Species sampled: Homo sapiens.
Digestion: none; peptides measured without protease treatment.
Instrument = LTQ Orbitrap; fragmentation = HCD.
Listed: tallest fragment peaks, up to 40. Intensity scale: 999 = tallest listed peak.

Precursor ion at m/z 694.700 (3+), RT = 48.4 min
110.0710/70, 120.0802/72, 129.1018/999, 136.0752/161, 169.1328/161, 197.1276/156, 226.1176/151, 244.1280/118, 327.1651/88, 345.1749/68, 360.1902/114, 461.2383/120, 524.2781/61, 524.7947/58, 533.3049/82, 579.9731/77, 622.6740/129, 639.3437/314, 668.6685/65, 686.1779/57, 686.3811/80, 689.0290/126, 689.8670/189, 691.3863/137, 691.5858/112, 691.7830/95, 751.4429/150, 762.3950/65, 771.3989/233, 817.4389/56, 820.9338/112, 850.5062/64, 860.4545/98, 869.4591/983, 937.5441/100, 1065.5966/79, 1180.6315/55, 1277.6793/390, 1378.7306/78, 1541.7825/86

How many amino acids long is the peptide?
It has 18 residues.

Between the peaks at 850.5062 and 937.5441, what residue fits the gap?
That is a gap of 87.0379, so it matches serine (S) (residue mass 87.0320).

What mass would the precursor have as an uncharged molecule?
In daltons, 2081.078, from (m/z − 1.00728) × 3.

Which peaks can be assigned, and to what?
y4+	524.28
y6+	751.44
y7+	850.51
y8+	937.54
y9+	1065.60
y9++	533.30
y10+	1180.63
y11+	1277.68
y11++	639.34
y12+	1378.73
y12++	689.87
y13+	1541.78
y13++	771.40
y14++	820.93
y15++	869.46
y15+++	579.97
y16+++	622.67
b3+	345.17
y9-NH3++	524.79
y13-H2O++	762.40
y15-H2O++	860.45
b3-H2O+	327.17
p-NH3+++	689.03
internal PV-CO	169.13
internal PV	197.13
internal DK	244.13
internal PVY	360.19
internal PVYT	461.24
imm. Y	136.08

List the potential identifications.
* TDKPVYTPDQSVKVRVYS - 0.99